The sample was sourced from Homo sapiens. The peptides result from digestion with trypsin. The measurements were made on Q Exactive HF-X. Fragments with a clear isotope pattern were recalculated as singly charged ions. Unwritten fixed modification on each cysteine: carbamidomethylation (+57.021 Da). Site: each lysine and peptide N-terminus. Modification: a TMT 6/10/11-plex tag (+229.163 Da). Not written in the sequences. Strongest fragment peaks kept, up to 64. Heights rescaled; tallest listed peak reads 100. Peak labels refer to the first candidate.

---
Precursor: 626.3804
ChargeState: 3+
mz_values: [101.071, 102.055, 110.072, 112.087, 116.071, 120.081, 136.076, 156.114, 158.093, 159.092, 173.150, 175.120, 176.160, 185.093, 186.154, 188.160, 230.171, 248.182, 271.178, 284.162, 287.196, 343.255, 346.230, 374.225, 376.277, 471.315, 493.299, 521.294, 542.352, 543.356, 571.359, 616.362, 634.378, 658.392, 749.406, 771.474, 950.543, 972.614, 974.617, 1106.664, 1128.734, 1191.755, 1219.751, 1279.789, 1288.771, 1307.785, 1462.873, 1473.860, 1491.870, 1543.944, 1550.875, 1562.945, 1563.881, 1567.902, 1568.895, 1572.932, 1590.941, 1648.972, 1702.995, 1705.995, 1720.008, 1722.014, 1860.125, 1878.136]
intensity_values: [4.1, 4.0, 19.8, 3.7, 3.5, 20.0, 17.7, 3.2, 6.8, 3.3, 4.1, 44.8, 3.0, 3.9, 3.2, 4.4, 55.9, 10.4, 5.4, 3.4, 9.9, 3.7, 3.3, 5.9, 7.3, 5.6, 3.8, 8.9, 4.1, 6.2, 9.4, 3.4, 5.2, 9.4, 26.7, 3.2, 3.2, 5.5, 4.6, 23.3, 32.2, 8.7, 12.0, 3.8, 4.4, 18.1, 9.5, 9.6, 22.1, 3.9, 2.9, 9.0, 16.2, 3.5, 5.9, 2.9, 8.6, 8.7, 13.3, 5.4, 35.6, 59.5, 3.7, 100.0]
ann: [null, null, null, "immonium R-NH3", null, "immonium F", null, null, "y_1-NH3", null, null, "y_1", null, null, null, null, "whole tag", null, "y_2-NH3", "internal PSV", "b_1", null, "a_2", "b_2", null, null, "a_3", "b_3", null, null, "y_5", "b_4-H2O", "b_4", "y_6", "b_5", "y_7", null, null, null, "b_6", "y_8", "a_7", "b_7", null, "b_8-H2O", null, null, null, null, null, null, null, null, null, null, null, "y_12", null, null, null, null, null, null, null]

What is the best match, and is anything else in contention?
GSFLDKISPSVLR [0.99]

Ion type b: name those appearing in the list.
b1, b2, b3, b4, b5, b6 and b7.

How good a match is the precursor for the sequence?
The error is +0.3 ppm, given a calculated m/z of 626.3802.

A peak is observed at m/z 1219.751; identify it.
Identity of m/z 1219.751: b_7 - the first 7 residues (GSFLDKI), charge 1+.

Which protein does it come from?
Specifically androgen-regulated gene protein (SARG, Q9BW04), residues 512 to 524.